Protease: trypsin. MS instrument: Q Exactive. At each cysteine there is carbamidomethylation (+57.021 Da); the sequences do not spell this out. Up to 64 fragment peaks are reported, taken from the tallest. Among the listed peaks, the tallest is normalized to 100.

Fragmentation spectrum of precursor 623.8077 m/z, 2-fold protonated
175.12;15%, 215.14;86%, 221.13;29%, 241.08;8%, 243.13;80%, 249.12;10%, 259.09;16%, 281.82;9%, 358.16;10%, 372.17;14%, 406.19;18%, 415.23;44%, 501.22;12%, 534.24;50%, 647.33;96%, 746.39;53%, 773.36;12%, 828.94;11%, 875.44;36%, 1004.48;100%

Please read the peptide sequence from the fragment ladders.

With m/z 623.8077 and charge 2+, the precursor has a neutral mass of 1245.601 Da.

y ladder from the C-terminus, baseline water + proton = 19.018:
y1 175.12: +156.10 = R
y3 406.19: +231.07 = possibly A + C(+57.02) (order not shown)
y4 534.24: +128.05 = Q
y5 647.33: +113.09 = L/I
y6 746.39: +99.06 = V
y7 875.44: +129.05 = E
y8 1004.48: +129.04 = E
Delta mass, final y ion to intact peptide (MH+): 242.13 = possibly E + L/I, or K + N (order not shown)

b series, read from the N-terminus, beginning at a proton (1.007):
b2 243.13: +242.12 = possibly E + L/I, or K + N (order not shown)
b3 372.17: +129.04 = E
b4 501.22: +129.05 = E

Putting the steps together: {242.12}EEVLQ{231.07}R. This is not a full sequence. Read L as L or I.

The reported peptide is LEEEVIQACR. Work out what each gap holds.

The gap of 242.12 is LE, calculated 242.127.
The gap of 231.07 is AC[Carbamidomethyl], calculated 231.068.
Peptide mass: 1245.602 Da (calculated).

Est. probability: 0.99
Assigned peaks: y1 (175.12), y3 (406.19), y4 (534.24), y5 (647.33), y6 (746.39), y7 (875.44), y8 (1004.48), b2 (243.13), b3 (372.17), b4 (501.22), a2 (215.14), int EE-H2O (241.08), int EE (259.09), int EEV (358.16)